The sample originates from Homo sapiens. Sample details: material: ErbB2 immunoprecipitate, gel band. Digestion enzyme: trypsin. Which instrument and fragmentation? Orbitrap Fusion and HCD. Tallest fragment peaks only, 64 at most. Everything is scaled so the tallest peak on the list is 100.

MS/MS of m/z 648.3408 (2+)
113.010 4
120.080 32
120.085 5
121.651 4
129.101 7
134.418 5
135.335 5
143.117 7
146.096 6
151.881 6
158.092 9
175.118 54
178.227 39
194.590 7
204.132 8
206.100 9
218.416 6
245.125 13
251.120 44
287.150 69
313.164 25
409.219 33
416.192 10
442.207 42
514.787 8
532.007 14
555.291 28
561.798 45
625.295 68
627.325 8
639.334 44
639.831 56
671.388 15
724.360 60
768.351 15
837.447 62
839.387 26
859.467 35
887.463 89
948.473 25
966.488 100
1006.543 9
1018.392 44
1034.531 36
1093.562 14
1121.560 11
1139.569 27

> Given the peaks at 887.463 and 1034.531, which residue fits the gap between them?
That is a gap of 147.068, so it matches phenylalanine (F) (residue mass 147.068).

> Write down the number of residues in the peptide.
Its length is 10 residues.

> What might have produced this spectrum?
[Delta:H(2)C(2)]-FRELVSEFSR
Est. probability: 90%
Alternative assignments: none

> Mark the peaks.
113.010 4 ?
120.080 32 immonium F
120.085 5 ?
121.651 4 ?
129.101 7 ?
134.418 5 ?
135.335 5 ?
143.117 7 ?
146.096 6 a1
151.881 6 ?
158.092 9 y1-NH3
175.118 54 y1
178.227 39 ?
194.590 7 ?
204.132 8 ?
206.100 9 ?
218.416 6 ?
245.125 13 y2-NH3
251.120 44 ?
287.150 69 ?
313.164 25 b2-NH3
409.219 33 y3
416.192 10 ?
442.207 42 b3-NH3
514.787 8 ?
532.007 14 ?
555.291 28 b4-NH3
561.798 45 y9²⁺
625.295 68 y5
627.325 8 ?
639.334 44 precursor-H2O²⁺
639.831 56 precursor-NH3²⁺
671.388 15 b5
724.360 60 y6
768.351 15 ?
837.447 62 y7
839.387 26 ?
859.467 35 a7
887.463 89 b7
948.473 25 y8-H2O
966.488 100 y8
1006.543 9 ?
1018.392 44 ?
1034.531 36 b8
1093.562 14 a9
1121.560 11 b9
1139.569 27 ?

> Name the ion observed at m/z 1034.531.
m/z 1034.531 = b8; the first 8 residues (FRELVSEF), charge 1+.